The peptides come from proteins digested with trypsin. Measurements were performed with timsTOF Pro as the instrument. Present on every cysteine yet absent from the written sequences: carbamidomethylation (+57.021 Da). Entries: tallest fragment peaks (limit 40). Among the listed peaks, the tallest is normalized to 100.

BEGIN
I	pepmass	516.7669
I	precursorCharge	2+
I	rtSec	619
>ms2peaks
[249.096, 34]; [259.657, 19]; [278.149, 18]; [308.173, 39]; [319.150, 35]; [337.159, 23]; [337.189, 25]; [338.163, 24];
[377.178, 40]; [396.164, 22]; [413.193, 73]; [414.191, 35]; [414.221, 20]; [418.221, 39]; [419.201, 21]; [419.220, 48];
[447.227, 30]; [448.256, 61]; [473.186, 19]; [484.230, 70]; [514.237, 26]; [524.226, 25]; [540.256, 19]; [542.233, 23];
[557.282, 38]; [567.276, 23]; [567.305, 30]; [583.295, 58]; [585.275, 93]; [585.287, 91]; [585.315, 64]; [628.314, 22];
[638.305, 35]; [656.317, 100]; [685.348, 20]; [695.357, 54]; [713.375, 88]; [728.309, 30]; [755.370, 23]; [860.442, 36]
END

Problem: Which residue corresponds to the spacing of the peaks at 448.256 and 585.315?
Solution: Spacing 137.059 -> histidine (H), residue mass 137.059.

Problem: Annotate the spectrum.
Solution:
| m/z | ion |
|---|---|
| 656.317 | b6 |
| 585.275 | b5 |
| 713.375 | y6 |
| 413.193 | int. FQH |
| 484.230 | int. FQHA |
| 585.315 | y5 |
| 448.256 | y4 |
| 377.178 | int. TFQ |
| 557.282 | a5 |
| 860.442 | y7 |
| 638.305 | b6-H2O |
| 514.237 | int. TFQH |
| 337.159 | int. QHA |
| 567.276 | b5-H2O |
| 755.370 | b7 |
| 628.314 | a6 |
| 278.149 | y2 |

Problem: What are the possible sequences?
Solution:
#1 ATFQHAVMK, 99%

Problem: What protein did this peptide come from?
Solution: Albumin 1 (alb1, P21848, Salmo salar), residues 201 to 209.

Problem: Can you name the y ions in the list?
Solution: y2, y4, y5, y6 and y7.